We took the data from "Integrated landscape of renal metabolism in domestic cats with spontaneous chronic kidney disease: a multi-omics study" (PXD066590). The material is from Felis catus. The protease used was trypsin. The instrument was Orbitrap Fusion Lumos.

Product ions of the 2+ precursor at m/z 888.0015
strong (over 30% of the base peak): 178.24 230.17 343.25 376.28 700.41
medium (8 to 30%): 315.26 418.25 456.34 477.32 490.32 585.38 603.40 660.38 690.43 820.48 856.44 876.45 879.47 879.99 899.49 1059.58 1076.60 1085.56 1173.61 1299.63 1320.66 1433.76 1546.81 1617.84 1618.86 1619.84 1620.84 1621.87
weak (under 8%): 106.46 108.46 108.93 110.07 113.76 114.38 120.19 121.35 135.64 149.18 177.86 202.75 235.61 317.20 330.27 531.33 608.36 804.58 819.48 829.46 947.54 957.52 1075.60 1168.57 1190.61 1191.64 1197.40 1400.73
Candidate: (+229.16)-IIEDQQESLNK(+229.16), probability 0.99
Chemical formula: C71[13C]8H133N17[15N]2O26
Monoisotopic mass: 1773.9878 Da
Protein match: Small RNA binding exonuclease protection factor La (SSB, A0ABI7ZJN1)
Protein's organism: Felis catus
Measured neutral mass: 1773.988 Da
Order not shown by the fragments: none
Annotated peaks: cleaved tag 230.17, b1 343.25, b4 700.41, y1 376.28, a1 315.26, y2 490.32, y8-17 1173.61, b2 456.34, b3 585.38, y4 690.43, y3 603.40, b7 1085.56, y7 1075.60, y6 947.54, y5 819.48
Probable second peptide in the scan: (+229.16)-STLETDYQMTK(+229.16)/2 at m/z 887.97, with b2 418.25, y2 477.32, b3 531.33, y3 608.36, b4 660.38, b6 876.45, y5 899.49